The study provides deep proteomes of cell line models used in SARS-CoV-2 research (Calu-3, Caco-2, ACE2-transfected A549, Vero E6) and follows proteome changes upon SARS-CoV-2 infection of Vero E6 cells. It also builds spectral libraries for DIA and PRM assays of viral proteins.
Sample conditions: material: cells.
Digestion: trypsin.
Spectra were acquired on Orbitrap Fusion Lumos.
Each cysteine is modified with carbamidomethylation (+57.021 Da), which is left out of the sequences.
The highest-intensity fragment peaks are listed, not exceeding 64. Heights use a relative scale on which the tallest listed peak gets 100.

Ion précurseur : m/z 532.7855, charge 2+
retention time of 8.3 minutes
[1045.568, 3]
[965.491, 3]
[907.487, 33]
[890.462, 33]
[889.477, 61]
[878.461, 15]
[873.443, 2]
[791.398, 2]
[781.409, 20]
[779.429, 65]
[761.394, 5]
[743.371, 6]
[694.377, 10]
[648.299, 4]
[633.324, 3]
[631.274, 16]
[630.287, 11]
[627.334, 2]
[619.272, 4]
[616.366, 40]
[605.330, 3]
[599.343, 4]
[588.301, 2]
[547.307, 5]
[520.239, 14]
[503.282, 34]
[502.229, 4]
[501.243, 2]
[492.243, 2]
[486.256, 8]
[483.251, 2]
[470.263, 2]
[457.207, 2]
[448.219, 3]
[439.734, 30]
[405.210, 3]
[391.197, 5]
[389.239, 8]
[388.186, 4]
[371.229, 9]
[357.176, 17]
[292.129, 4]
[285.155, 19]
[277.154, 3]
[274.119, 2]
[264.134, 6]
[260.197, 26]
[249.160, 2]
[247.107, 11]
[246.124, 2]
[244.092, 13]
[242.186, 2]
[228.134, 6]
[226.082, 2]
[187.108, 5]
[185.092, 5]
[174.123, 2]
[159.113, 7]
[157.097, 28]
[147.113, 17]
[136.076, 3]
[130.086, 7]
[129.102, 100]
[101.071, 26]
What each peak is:
  147.113 y1 +K
  260.197 y2 +L
  389.239 y3 +E
  547.307 y5 +SA
  694.377 y6 +F
  781.409 y7 +S
  878.461 y8 +P
  439.734 y8(2+)
  965.491 y9 +S
  483.251 y9(2+)
  187.108 b2 +VS
  129.102 y1-H2O
  130.086 y1-NH3
  242.186 y2-H2O
  371.229 y3-H2O
  159.113 a2
  619.272 int PSFSAE
Rank 1: VSPSFSAELK
Assignment confidence: near certain
Modified residues: none
Monoisotopic mass: 1063.5550 Da
Error: +1.4 ppm
Share of listed intensity explained: 34%
Measured neutral mass: 1063.556 Da
Residues whose order the peaks leave open: S6-A7